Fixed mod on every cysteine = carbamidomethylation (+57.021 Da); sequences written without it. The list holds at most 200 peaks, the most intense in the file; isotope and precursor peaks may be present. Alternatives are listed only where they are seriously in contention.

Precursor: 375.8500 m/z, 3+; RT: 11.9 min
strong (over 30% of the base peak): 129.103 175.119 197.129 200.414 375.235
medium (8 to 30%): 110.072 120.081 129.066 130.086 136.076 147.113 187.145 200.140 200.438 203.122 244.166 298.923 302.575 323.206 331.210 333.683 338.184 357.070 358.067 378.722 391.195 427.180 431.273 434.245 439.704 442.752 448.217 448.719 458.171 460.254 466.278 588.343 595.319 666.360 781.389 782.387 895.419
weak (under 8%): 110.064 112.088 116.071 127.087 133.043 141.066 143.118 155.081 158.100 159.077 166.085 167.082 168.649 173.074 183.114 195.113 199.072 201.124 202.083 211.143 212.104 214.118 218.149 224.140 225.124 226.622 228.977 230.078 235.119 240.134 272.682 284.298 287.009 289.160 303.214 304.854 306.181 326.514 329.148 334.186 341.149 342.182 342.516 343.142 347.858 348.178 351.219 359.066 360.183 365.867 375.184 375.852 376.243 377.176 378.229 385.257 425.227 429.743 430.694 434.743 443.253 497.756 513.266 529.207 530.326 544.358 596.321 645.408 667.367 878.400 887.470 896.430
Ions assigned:
y1 +R 175.12
y2 +Y 338.18
y3 +K 466.28
y4 +E 595.32
y5 +A 666.36
y5++ 333.68
y6 +D 781.39
y6++ 391.20
y7 +N 895.42
y7++ 448.22
y8++ +V 497.76
y4-H2O++ 289.16
y7-NH3 878.40
y7-NH3++ 439.70
a2 203.12
parent+++ 375.85
int. VND 329.15
R-NH3 immonium 112.09
Y immonium 136.08
y5++ isotope 334.19
y7++ isotope 448.72
y4 isotope 596.32
y5 isotope 667.37
y6 isotope 782.39
y7 isotope 896.43
Candidate peptides:
1. MVNDAEKYR - 99%
PTMs: none | Chemical formula: C47H76N14O16S | Theoretical neutral mass: 1124.5284 Da | Matched intensity: 26% | From protein: Heat shock 70 kDa protein cognate 4 (GEV33_012327, A0A8J6H9Z3) | Residues: 972-980 | Organism: Tenebrio molitor | Order not shown by the fragments: none

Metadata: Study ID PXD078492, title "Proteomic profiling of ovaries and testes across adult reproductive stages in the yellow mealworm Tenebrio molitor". The origin of the sample is Tenebrio molitor. The study profiles the proteomes of adult yellow mealworm gonads to follow reproductive ageing. Ovaries and testes were taken from one eclosion cohort at 1, 20 and 50 days after eclosion: newly emerged adults, peak oviposition and post-peak. Recorded for this sample: material: ovary; time: 1 days post-eclosion. The protein sample was treated with trypsin for digestion. How were the spectra acquired? On Q Exactive HF, using HCD.